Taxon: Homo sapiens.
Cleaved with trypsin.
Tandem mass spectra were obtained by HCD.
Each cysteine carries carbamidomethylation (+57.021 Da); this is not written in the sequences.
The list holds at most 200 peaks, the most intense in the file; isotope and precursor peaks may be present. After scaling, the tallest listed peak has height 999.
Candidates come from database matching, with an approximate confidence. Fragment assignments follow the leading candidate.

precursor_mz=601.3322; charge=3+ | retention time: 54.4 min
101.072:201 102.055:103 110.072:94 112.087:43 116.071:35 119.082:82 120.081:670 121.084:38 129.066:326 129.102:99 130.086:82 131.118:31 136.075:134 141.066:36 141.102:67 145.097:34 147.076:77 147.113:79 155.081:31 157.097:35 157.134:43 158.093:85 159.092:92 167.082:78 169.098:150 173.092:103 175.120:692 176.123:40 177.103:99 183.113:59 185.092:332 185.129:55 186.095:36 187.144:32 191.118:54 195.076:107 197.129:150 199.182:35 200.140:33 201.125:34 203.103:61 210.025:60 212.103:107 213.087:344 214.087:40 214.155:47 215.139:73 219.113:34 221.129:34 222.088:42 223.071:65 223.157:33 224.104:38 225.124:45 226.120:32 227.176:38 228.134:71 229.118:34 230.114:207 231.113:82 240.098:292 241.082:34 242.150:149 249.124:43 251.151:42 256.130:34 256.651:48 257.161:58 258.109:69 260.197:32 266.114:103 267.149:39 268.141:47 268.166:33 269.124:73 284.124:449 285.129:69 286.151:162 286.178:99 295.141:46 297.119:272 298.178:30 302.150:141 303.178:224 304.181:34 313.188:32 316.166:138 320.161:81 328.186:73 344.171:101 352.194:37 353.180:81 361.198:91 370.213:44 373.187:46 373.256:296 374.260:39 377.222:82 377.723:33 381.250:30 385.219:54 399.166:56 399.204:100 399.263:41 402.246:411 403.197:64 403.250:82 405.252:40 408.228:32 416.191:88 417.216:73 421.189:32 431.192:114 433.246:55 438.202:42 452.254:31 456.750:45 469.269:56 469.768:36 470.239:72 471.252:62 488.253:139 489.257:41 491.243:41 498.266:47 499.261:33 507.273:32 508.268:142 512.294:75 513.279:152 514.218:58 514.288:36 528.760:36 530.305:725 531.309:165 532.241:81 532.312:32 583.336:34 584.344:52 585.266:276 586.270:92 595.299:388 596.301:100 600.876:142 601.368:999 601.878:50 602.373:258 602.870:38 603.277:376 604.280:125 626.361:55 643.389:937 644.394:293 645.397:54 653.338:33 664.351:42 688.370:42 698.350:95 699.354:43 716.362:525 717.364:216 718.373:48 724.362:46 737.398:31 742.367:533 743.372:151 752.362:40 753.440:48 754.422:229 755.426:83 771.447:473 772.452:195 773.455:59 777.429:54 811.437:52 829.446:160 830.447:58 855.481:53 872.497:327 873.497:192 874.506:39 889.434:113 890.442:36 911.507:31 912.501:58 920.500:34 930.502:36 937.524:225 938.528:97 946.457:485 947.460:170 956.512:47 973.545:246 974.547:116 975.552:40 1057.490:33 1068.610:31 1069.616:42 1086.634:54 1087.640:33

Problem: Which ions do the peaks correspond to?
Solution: 101.072 -> Q immonium, 112.087 -> R-NH3 immonium, 120.081 -> F immonium, 121.084 -> F immonium M+1, 141.102 -> int(PA-CO), 145.097 -> int(TA-CO), 155.081 -> int(TA-H2O), 157.134 -> int(AL-CO), 158.093 -> y1-NH3+, 169.098 -> int(PA), 173.092 -> int(TA), 175.120 -> y1+, 176.123 -> y1+ M+1, 185.092 -> a2+, 185.129 -> int(AL), 186.095 -> a2+ M+1, 187.144 -> int(LT-CO), 191.118 -> int(AF-CO), 195.076 -> b2-H2O+, 197.129 -> int(LT-H2O), 199.182 -> int(LL-CO), 200.140 -> int(QV-CO), 203.103 -> int(TT), 212.103 -> int(TQ-H2O), 213.087 -> b2+, 214.155 -> int(QL-CO), 215.139 -> int(LT), 219.113 -> int(AF), 221.129 -> int(FT-CO), 227.176 -> int(LL), 228.134 -> int(QV), 230.114 -> int(TQ), 231.113 -> int(FT-H2O), 242.150 -> int(QL), 249.124 -> int(FT), 256.130 -> a3+, 266.114 -> b3-H2O+, 268.166 -> int(TAL-H2O), 284.124 -> b3+, 285.129 -> b3+ M+1, 286.151 -> y2-NH3+, 286.178 -> int(TAL), 302.150 -> int(AFT-H2O), 303.178 -> y2+, 304.181 -> y2+ M+1, 316.166 -> int(PAF), 320.161 -> int(AFT), 385.219 -> y3-NH3+, 399.263 -> int(TALL), 402.246 -> y3+, 403.197 -> a4+, 403.250 -> y3+ M+1, 417.216 -> int(PAFT), 431.192 -> b4+, 433.246 -> int(FTAL), 488.253 -> int(PAFTA), 489.257 -> int(PAFTA) M+1, 512.294 -> y4-H2O+, 513.279 -> y4-NH3+, 530.305 -> y4+, 531.309 -> y4+ M+1, 532.241 -> b5+, 532.312 -> y4+ M+2, 585.266 -> b6-H2O+, 586.270 -> b6-H2O+ M+1, 603.277 -> b6+, 604.280 -> b6+ M+1, 626.361 -> y5-NH3+, 643.389 -> y5+, 644.394 -> y5+ M+1, 645.397 -> y5+ M+2, 688.370 -> a7+, 698.350 -> b7-H2O+, 699.354 -> b7-H2O+ M+1, 716.362 -> b7+, 717.364 -> b7+ M+1, 718.373 -> b7+ M+2, 754.422 -> y6-NH3+, 755.426 -> y6-NH3+ M+1, 771.447 -> y6+, 772.452 -> y6+ M+1, 773.455 -> y6+ M+2, 811.437 -> b8-H2O+, 829.446 -> b8+, 830.447 -> b8+ M+1, 872.497 -> y7+, 873.497 -> y7+ M+1, 874.506 -> y7+ M+2, 930.502 -> b9+, 956.512 -> y8-NH3+, 973.545 -> y8+, 974.547 -> y8+ M+1, 975.552 -> y8+ M+2, 1068.610 -> y9-H2O+, 1069.616 -> y9-H2O+ M+1, 1086.634 -> y9+, 1087.640 -> y9+ M+1

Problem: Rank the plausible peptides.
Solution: DPAFTALLTTQLQVQR
Reliability: 99%
Also possible: nothing close

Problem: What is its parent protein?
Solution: Cysteine-rich secretory protein 2 (CRISP2, P16562), residues 23 to 38.

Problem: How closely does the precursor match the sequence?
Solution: Referenced to the computed m/z of 601.3317, the error is +0.8 ppm.